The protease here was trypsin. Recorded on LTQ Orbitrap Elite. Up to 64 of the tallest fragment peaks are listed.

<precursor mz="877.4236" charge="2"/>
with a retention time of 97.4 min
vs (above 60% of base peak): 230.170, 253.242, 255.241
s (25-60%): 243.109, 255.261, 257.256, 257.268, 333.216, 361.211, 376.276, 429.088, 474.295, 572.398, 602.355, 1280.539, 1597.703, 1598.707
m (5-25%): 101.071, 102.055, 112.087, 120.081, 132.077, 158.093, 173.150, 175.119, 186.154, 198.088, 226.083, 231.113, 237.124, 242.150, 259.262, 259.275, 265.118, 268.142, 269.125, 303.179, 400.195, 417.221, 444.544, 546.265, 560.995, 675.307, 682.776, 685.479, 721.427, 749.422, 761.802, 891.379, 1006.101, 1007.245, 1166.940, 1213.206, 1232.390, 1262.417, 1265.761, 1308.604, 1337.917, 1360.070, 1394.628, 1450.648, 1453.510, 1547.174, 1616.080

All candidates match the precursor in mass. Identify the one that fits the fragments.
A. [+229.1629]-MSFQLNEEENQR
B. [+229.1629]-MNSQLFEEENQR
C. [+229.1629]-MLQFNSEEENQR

Which one? C, [+229.1629]-MLQFNSEEENQR.

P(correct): 99%
Ion assignments: 175.119 (y1) | 303.179 (y2) | 417.221 (y3) | 546.265 (y4) | 675.307 (y5) | 891.379 (y7) | 361.211 (b1) | 474.295 (b2) | 602.355 (b3) | 749.422 (b4) | 158.093 (y1-NH3) | 400.195 (y3-NH3) | 333.216 (a1) | 721.427 (a4) | 101.071 (Q immonium) | 102.055 (E immonium) | 112.087 (R-NH3 immonium) | 120.081 (F immonium) | 230.170 (cleaved tag)